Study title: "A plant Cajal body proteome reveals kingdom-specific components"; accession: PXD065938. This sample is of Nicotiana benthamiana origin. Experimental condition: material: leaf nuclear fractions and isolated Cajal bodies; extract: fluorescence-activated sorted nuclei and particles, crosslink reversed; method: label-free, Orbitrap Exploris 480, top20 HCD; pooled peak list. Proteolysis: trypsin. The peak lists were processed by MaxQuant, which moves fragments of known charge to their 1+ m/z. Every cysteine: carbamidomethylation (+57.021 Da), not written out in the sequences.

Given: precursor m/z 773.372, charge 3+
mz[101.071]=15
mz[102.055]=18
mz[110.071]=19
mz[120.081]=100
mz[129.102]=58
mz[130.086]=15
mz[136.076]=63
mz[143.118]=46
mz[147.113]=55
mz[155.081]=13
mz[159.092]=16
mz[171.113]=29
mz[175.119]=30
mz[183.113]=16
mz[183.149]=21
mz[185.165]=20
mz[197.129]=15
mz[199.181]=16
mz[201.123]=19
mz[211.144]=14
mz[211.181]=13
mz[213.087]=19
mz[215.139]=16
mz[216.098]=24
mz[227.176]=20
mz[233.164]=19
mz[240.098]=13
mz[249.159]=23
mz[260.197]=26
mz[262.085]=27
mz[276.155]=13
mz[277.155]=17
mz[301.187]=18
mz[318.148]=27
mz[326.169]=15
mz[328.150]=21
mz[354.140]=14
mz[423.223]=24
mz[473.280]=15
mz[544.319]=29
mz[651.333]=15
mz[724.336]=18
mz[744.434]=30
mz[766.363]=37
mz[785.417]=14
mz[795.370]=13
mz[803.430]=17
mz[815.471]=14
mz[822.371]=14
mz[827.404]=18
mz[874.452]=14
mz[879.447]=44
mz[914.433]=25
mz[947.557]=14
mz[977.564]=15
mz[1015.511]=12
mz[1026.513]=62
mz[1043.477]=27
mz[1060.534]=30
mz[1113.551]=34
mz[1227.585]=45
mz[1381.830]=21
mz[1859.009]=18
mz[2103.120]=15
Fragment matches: no ion series assigned
Best hit: no confident match
Precursor neutral mass: 2317.094 Da